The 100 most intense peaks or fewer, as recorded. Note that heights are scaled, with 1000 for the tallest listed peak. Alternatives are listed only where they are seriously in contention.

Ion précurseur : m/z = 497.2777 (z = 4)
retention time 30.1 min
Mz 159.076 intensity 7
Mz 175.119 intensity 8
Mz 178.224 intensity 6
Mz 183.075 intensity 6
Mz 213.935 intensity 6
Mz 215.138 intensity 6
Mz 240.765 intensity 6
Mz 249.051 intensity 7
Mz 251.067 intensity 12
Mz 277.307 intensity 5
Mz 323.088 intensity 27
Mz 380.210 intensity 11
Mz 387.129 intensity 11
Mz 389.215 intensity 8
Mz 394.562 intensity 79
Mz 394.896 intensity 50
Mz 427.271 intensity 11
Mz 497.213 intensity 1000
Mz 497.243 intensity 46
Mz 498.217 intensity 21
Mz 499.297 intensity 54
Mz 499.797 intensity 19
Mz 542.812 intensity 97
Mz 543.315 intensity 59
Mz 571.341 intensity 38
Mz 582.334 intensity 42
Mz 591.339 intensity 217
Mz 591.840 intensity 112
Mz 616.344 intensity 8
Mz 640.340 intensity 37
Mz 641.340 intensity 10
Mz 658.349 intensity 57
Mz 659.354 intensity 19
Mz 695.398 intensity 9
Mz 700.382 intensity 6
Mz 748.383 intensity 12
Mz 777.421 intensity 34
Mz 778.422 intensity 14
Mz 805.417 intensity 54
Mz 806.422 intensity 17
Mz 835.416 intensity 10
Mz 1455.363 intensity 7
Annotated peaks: 175.12 -> y1 +R, 427.27 -> y8++, 499.30 -> y10++ +GS, 542.81 -> y11++ +S, 591.34 -> y12++ +P, 394.56 -> y12+++, 658.35 -> b6, 805.42 -> b7 +F, 582.33 -> y12-H2O++, 640.34 -> b6-H2O, 777.42 -> a7, 215.14 -> internal TL, 394.90 -> y12+++ iso1, 499.80 -> y10++ iso1, 543.32 -> y11++ iso1, 591.84 -> y12++ iso1, 641.34 -> b6-H2O iso1, 659.35 -> b6 iso1, 778.42 -> a7 iso1, 806.42 -> b7 iso1
Ranked matches:
1) ARTLESFPSGSPAIRGAIR | fairly confident, 90%
Modifications: none; Monoisotopic mass: 1985.0807 Da; Mass error: +0.5 ppm; Explained intensity: 44%; Residues the ladder does not order: A1-S6, G10-S11, P12-I18

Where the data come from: Sample source (organism): Mycolicibacterium smegmatis. The sample: material: cells; genotype: wild type (untagged); time: exponential phase (6 h); medium: Middlebrook 7H9 with 0.2% glycerol and 0.05% Tween 80; extract: anti-FLAG immunoprecipitation eluate. The proteins were cleaved with trypsin. Acquired on Orbitrap Fusion Lumos with HCD.